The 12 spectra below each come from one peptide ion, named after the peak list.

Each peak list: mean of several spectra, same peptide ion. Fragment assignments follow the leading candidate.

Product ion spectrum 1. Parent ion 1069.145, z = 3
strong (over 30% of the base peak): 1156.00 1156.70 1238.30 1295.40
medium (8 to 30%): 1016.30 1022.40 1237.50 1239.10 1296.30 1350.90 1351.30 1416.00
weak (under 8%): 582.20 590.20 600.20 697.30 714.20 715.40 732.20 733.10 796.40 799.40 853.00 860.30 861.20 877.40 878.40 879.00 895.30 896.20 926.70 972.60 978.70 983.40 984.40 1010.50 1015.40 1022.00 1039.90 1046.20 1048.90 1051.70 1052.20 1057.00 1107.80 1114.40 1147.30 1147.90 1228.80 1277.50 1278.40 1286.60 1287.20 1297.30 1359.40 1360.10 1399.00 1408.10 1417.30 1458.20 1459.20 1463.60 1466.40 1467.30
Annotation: 1015.40 = y8 | 1277.50 = y10 | 926.70 = y14^2+ | 983.40 = y15^2+ | 1156.00 = y18^2+ | 1237.50 = y19^2+ | 1295.40 = y20^2+ | 1359.40 = y21^2+ | 1416.00 = y22^2+ | 732.20 = b7 | 895.30 = b8 | 600.20 = b6-17 | 877.40 = b8-18 | 878.40 = b8-17 | 896.20 = b8 isotope | 1278.40 = y10 isotope
Peptide call: AAMTNQDYPTFNFLQWYVSEQHEEEK
How sure: 99%

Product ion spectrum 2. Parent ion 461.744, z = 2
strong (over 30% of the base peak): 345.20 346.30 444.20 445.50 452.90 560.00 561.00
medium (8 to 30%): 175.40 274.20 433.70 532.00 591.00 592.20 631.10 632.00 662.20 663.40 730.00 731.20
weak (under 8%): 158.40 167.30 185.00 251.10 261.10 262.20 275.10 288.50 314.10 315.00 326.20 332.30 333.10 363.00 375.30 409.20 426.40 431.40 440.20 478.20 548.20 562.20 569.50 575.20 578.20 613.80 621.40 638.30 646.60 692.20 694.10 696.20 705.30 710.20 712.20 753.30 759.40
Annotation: 274.20 = y2 | 345.20 = y3 | 444.20 = y4 | 662.20 = y6 | 261.10 = b2 | 578.20 = b5 | 314.10 = b3-18 | 631.10 = b6-18 | 452.90 = p-18^2+
Peptide call: EMAFVAVR
How sure: 99%

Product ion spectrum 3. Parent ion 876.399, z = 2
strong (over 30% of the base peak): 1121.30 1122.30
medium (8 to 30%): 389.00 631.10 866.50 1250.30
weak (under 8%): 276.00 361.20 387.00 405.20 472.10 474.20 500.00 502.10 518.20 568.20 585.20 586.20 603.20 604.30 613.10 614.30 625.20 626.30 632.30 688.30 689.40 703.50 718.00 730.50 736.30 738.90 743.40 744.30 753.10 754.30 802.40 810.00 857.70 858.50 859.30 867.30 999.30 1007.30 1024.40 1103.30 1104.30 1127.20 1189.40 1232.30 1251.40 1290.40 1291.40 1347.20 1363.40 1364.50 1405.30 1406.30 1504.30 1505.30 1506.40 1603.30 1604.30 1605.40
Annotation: 405.20 = y3 | 625.20 = y5 | 753.10 = y6 | 1024.40 = y9 | 1121.30 = y10 | 1250.30 = y11 | 1363.40 = y12 | 389.00 = b3 | 502.10 = b4 | 631.10 = b5 | 999.30 = b9 | 1127.20 = b10 | 387.00 = y3-18 | 1103.30 = y10-18 | 1232.30 = y11-18 | 613.10 = b5-18 | 603.20 = a5 | 626.30 = y5 isotope | 1122.30 = y10 isotope | 1251.40 = y11 isotope | 1364.50 = y12 isotope
Peptide call: C[+57.0215]DILEPGTLQGYDRD
How sure: 99%

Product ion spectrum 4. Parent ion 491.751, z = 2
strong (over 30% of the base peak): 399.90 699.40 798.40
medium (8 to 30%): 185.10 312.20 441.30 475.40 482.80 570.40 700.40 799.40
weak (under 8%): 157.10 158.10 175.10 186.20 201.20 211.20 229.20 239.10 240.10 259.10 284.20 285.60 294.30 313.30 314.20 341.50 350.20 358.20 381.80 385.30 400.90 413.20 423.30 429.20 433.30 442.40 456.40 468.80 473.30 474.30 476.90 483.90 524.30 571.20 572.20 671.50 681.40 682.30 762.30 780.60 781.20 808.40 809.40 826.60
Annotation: 175.10 = y1 | 312.20 = y2 | 441.30 = y3 | 570.40 = y4 | 699.40 = y5 | 350.20 = y5^2+ | 798.40 = y6 | 399.90 = y6^2+ | 456.40 = y7^2+ | 185.10 = b2 | 284.20 = b3 | 413.20 = b4 | 808.40 = b7 | 681.40 = y5-18 | 482.80 = p-18^2+ | 442.40 = y3 isotope | 700.40 = y5 isotope | 799.40 = y6 isotope | 809.40 = b7 isotope
Peptide call: AIVEEEHR
How sure: 99%

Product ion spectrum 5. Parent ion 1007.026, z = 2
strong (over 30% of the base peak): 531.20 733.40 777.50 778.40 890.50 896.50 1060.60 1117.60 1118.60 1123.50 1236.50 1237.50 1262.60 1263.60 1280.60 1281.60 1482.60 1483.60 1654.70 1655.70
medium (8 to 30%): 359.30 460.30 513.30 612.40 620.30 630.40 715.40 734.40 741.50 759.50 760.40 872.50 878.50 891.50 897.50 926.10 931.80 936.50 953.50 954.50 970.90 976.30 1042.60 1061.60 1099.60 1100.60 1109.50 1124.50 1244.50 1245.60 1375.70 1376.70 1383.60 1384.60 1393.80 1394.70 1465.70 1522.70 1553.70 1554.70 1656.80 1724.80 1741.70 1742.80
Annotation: 359.30 = y3 | 460.30 = y4 | 531.20 = y5 | 630.40 = y6 | 777.50 = y7 | 890.50 = y8 | 1060.60 = y10 | 1117.60 = y11 | 1280.60 = y12 | 1393.80 = y13 | 620.30 = b7 | 733.40 = b8 | 896.50 = b9 | 953.50 = b10 | 1123.50 = b12 | 1236.50 = b13 | 1383.60 = b14 | 1482.60 = b15 | 1553.70 = b16 | 1654.70 = b17 | 1741.70 = b18 | 513.30 = y5-18 | 612.40 = y6-18 | 872.50 = y8-18 | 1042.60 = y10-18 | 1099.60 = y11-18 | 1375.70 = y13-18 | 1376.70 = y13-17 | 715.40 = b8-18 | 878.50 = b9-18 | 734.40 = b8 isotope | 778.40 = y7 isotope | 891.50 = y8 isotope | 897.50 = b9 isotope | 954.50 = b10 isotope | 1061.60 = y10 isotope | 1100.60 = y11-18 isotope | 1118.60 = y11 isotope | 1124.50 = b12 isotope | 1237.50 = b13 isotope | 1281.60 = y12 isotope | 1483.60 = b15 isotope | 1554.70 = b16 isotope | 1655.70 = b17 isotope
Peptide call: AAYDAGAIYGGLIFVATSPR
How sure: 99%

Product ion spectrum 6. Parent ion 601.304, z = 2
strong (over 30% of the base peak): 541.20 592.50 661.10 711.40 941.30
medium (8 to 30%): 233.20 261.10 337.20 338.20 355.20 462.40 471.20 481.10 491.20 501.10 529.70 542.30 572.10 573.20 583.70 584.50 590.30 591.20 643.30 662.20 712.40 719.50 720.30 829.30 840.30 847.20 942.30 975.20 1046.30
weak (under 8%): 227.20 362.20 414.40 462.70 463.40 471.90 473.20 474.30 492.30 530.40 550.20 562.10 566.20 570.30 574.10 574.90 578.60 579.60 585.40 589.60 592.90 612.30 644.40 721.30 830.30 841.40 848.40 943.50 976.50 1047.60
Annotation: 227.20 = y2 | 355.20 = y3 | 541.20 = y4 | 612.30 = y5 | 711.40 = y6 | 840.30 = y7 | 941.30 = y8 | 471.20 = y8^2+ | 261.10 = b2 | 362.20 = b3 | 491.20 = b4 | 590.30 = b5 | 661.10 = b6 | 847.20 = b7 | 1046.30 = b9 | 337.20 = y3-18 | 473.20 = b4-18 | 643.30 = b6-18 | 829.30 = b7-18 | 233.20 = a2 | 592.50 = p-18^2+ | 492.30 = b4 isotope | 542.30 = y4 isotope | 591.20 = b5 isotope | 644.40 = b6-18 isotope | 662.20 = b6 isotope | 712.40 = y6 isotope | 841.40 = y7 isotope | 942.30 = y8 isotope
Peptide call: FITEVAWQAH
How sure: 99%

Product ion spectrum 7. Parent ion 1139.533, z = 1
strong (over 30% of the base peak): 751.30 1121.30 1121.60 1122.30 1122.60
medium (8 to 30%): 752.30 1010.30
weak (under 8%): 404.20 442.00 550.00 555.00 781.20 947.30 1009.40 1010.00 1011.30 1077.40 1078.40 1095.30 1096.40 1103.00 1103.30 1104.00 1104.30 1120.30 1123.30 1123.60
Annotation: 751.30 = y7 | 1010.30 = y10 | 1121.30 = p-18 | 752.30 = y7 isotope | 1011.30 = y10 isotope
Peptide call: EGSDAIYAGTR
How sure: 90%

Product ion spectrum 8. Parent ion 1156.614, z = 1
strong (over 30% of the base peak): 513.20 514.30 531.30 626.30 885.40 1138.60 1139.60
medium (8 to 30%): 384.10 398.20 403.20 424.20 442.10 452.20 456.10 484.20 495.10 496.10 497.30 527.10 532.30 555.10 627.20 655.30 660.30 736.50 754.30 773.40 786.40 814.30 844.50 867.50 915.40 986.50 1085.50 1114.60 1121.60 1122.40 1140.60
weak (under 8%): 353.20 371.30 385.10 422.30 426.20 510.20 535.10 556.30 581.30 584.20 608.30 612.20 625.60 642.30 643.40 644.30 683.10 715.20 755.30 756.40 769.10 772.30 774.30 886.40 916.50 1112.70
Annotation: 403.20 = y3 | 531.30 = y4 | 660.30 = y5 | 773.40 = y6 | 844.50 = y7 | 915.40 = y8 | 986.50 = y9 | 1085.50 = y10 | 384.10 = b5 | 497.30 = b6 | 626.30 = b7 | 754.30 = b8 | 885.40 = b9 | 513.20 = y4-18 | 608.30 = b7-18 | 867.50 = b9-18 | 1138.60 = p-18 | 1139.60 = p-17 | 532.30 = y4 isotope | 627.20 = b7 isotope | 755.30 = b8 isotope | 774.30 = y6 isotope | 886.40 = b9 isotope | 916.50 = y8 isotope
Peptide call: AVAAALEQMPR
How sure: 99%

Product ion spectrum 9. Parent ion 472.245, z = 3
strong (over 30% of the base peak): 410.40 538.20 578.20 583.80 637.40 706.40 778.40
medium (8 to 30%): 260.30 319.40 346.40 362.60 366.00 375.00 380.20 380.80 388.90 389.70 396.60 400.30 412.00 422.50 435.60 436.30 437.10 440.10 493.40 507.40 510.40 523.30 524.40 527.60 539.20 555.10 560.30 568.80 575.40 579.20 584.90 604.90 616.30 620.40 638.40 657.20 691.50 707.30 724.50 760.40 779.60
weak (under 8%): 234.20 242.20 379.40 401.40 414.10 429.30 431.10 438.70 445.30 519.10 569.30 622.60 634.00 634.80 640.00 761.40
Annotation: 234.20 = y2 | 578.20 = y5 | 691.50 = y6 | 346.40 = y6^2+ | 778.40 = y7 | 389.70 = y7^2+ | 538.20 = b4 | 637.40 = b5 | 724.50 = b6 | 527.60 = b9^2+ | 445.30 = y4-18 | 560.30 = y5-18 | 706.40 = b6-18 | 410.40 = b7-18^2+ | 539.20 = b4 isotope | 579.20 = y5 isotope | 638.40 = b5 isotope | 707.30 = b6-18 isotope | 779.60 = y7 isotope
Peptide call: FLNYVSLDTQSK
How sure: 99%

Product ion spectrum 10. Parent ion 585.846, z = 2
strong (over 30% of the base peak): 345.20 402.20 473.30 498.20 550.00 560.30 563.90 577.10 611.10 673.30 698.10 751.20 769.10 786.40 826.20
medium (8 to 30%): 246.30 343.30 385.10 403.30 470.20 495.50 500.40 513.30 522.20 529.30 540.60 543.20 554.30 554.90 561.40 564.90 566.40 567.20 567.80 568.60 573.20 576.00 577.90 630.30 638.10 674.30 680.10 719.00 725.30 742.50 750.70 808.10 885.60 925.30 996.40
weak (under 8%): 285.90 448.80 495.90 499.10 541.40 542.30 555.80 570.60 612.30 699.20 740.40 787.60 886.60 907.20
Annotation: 246.30 = y2 | 345.20 = y3 | 402.20 = y4 | 473.30 = y5 | 560.30 = y6 | 673.30 = y7 | 786.40 = y8 | 885.60 = y9 | 285.90 = b3 | 385.10 = b4 | 498.20 = b5 | 611.10 = b6 | 698.10 = b7 | 826.20 = b9 | 925.30 = b10 | 996.40 = b11 | 542.30 = y6-18 | 543.20 = y6-17 | 470.20 = a5 | 577.10 = p-18^2+ | 403.30 = y4 isotope | 499.10 = b5 isotope | 561.40 = y6 isotope | 674.30 = y7 isotope | 699.20 = b7 isotope | 787.60 = y8 isotope | 886.60 = y9 isotope
Peptide call: ADVVLISAGVAR
How sure: 99%

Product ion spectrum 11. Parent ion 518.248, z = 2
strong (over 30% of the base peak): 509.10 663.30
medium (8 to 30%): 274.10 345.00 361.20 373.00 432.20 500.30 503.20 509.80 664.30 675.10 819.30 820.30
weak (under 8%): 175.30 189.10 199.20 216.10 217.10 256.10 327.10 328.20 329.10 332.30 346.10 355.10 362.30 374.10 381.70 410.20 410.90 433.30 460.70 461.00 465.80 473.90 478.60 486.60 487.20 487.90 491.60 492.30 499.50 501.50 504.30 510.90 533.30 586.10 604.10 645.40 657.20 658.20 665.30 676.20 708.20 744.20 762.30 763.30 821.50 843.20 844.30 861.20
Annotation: 361.20 = y3 | 432.20 = y4 | 503.20 = y5 | 663.30 = y6 | 819.30 = y8 | 410.20 = y8^2+ | 460.70 = y9^2+ | 217.10 = b2 | 373.00 = b4 | 533.30 = b5 | 604.10 = b6 | 675.10 = b7 | 861.20 = b9 | 355.10 = b4-18 | 586.10 = b6-18 | 657.20 = b7-18 | 843.20 = b9-18 | 189.10 = a2 | 345.00 = a4 | 274.10 = y2 or b3 | 509.10 = p-18^2+ | 362.30 = y3 isotope | 374.10 = b4 isotope | 433.30 = y4 isotope | 504.30 = y5 isotope | 658.20 = b7-18 isotope | 664.30 = y6 isotope | 676.20 = b7 isotope | 820.30 = y8 isotope | 844.30 = b9-18 isotope
Peptide call: DTGVC[+57.0215]AASVR
How sure: 99%

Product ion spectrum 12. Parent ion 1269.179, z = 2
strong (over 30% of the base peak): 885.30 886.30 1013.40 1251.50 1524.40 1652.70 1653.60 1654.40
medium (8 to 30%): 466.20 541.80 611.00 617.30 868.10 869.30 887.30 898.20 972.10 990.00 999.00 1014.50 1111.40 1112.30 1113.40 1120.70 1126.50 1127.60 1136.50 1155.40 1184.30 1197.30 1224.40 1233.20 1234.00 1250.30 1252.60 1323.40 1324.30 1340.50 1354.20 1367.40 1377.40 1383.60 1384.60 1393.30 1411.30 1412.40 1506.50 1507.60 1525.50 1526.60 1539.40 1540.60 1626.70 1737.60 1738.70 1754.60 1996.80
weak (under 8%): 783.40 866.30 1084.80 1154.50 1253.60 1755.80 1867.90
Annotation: 617.30 = y5 | 885.30 = y8 | 1013.40 = y9 | 1126.50 = y10 | 1197.30 = y11 | 1383.60 = y13 | 1626.70 = y16 | 1754.60 = y17 | 1867.90 = y18 | 1084.80 = y21^2+ | 1184.30 = y23^2+ | 783.40 = b8 | 1154.50 = b12 | 1340.50 = b14 | 1411.30 = b15 | 1524.40 = b16 | 1652.70 = b17 | 1136.50 = b12-18 | 1323.40 = b14-17 | 1506.50 = b16-18 | 1507.60 = b16-17 | 866.30 = b18-18^2+ | 1251.50 = b13-18 or y12-17 | 886.30 = y8 isotope | 1014.50 = y9 isotope | 1412.40 = b15 isotope | 1525.50 = b16 isotope | 1653.60 = b17 isotope
Peptide call: GLKAGDQIQSGVDAAIKPGNTLPMR
How sure: 99%

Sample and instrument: Material from Escherichia coli was analysed. These are CID spectra. Fragments were measured at unit resolution, so match them within 0.5 m/z.